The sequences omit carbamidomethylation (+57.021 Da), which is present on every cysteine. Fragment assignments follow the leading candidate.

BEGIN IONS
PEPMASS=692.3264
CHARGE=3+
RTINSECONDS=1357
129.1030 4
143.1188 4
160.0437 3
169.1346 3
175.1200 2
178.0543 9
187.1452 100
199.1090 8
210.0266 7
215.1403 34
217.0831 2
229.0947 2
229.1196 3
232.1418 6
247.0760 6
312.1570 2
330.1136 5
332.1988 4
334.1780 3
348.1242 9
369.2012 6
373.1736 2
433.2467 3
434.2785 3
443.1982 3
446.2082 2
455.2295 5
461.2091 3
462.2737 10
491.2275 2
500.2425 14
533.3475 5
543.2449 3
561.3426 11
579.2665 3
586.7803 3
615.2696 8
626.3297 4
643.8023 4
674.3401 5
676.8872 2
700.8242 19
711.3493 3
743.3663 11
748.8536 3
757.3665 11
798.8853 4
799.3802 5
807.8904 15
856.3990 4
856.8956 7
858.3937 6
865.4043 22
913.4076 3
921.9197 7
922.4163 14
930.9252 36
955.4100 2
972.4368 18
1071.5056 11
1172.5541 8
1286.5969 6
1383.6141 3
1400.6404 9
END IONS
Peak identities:
175.1200  y1 +R
232.1418  y2 +G
369.2012  y3 +H
500.2425  y4 +M
615.2696  y5 +D
743.3663  y6 +K
858.3937  y7 +D
972.4368  y8 +N
1071.5056  y9 +V
1172.5541  y10 +T
586.7803  y10^2+
1286.5969  y11 +N
643.8023  y11^2+
1400.6404  y12 +N
700.8242  y12^2+
757.3665  y13^2+ +I
807.8904  y14^2+ +T
865.4043  y15^2+ +D
930.9252  y16^2+ +M
215.1403  b2 +TL
461.2091  b4 +MD
922.4163  b16^2+
955.4100  y8-NH3
1383.6141  y12-NH3
748.8536  y13-NH3^2+
798.8853  y14-H2O^2+
799.3802  y14-NH3^2+
856.3990  y15-H2O^2+
856.8956  y15-NH3^2+
921.9197  y16-H2O^2+
443.1982  b4-H2O
187.1452  a2
217.0831  internal DT
229.0947  internal NN
247.0760  internal MD
330.1136  internal MDT-H2O
348.1242  internal MDT
Best match: TLMDTINNTVNDKDMHGR
Match confidence: confident
Calculated mass: 2073.9572 Da
Error: +0.1 ppm
Bond coverage: 16 of 17
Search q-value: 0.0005
Neutral mass: 2073.957 Da

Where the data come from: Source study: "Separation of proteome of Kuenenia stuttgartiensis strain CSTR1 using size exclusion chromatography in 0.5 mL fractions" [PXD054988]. The sample originates from Candidatus Kuenenia stuttgartensis. Sample conditions: run type: fraction series; strain: CSTR1; material: cell extract; extract: size exclusion fraction F17 (0.5 mL); fraction: F17. Cleaved with trypsin. Fragmentation was carried out by HCD, with Orbitrap Fusion as the instrument.